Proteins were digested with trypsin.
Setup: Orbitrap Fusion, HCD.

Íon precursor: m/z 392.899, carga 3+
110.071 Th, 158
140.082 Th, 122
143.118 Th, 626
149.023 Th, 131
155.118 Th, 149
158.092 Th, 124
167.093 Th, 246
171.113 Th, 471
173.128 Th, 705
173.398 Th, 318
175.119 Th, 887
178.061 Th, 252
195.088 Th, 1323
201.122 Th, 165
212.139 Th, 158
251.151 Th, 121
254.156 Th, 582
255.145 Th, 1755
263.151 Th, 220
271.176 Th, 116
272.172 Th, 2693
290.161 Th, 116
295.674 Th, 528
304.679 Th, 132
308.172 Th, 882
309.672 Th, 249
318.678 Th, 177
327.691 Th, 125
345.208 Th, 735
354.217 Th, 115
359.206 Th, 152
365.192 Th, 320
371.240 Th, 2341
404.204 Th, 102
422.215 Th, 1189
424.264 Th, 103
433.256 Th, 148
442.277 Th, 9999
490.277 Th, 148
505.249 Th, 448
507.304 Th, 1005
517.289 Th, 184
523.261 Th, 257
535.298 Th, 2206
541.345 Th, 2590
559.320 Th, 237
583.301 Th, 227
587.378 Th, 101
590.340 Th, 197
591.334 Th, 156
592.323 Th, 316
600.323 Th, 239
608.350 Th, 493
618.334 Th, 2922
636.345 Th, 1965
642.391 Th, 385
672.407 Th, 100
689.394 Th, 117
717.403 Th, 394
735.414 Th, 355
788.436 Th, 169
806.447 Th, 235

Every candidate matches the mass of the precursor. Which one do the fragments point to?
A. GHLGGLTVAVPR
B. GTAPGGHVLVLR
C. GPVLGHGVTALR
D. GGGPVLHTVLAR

GHLGGLTVAVPR, option A. Matches (b and y ions) = 16 for A, 1 for B, 6 for C and 3 for D.

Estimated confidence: very high
Peak labels:
* 110.071 = Imm-H
* 143.118 = int(LG-CO)
* 158.092 = y1-NH3
* 167.093 = a2
* 171.113 = int(LG)
* 173.128 = int(TV-CO)
* 175.119 = y1
* 195.088 = b2
* 201.122 = int(TV)
* 251.151 = int(HL)
* 255.145 = y2-NH3
* 271.176 = y5(2+)
* 272.172 = y2
* 290.161 = b3-H2O
* 308.172 = b3
* 309.672 = b7-H2O(2+)
* 318.678 = b7(2+)
* 354.217 = y3-NH3
* 359.206 = b8-H2O(2+)
* 365.192 = b4
* 371.240 = y3
* 404.204 = b5-H2O
* 422.215 = b5
* 424.264 = y4-H2O
* 442.277 = y4
* 507.304 = a6
* 517.289 = b6-H2O
* 535.298 = b6
* 541.345 = y5
* 608.350 = a7
* 618.334 = b7-H2O
* 636.345 = b7
* 642.391 = y6
* 717.403 = b8-H2O
* 735.414 = b8
* 788.436 = b9-H2O
* 806.447 = b9